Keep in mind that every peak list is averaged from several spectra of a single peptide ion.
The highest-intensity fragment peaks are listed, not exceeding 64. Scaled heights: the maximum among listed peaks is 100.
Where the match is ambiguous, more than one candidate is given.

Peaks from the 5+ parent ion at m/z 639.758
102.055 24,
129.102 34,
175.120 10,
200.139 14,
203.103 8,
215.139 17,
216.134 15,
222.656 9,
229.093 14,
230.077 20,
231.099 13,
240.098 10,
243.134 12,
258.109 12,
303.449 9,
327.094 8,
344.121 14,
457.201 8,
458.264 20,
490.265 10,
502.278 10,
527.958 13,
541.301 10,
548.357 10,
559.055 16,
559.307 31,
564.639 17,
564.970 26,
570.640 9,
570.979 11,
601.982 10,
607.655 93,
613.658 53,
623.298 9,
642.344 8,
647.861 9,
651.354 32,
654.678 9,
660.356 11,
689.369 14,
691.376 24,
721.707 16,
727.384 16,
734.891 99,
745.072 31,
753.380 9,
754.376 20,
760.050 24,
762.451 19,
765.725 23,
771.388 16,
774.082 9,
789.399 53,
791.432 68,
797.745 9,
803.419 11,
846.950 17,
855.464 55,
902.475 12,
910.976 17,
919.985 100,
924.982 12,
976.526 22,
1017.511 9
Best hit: HILIAVDLSPESKVLVEKAVSM(ox)ARPYNAK (tentative)
Ion assignments:
102.055  E immonium
129.102  y(1)-H2O
200.139  y(2)-H2O
548.357  b(5)
564.970  y(15)+++
745.072  y(20)+++
762.451  b(7)
774.082  y(21)+++
846.950  y(15)++
902.475  y(8)-CH4SO

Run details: Biological source: Escherichia coli. Fragmentation mode: HCD.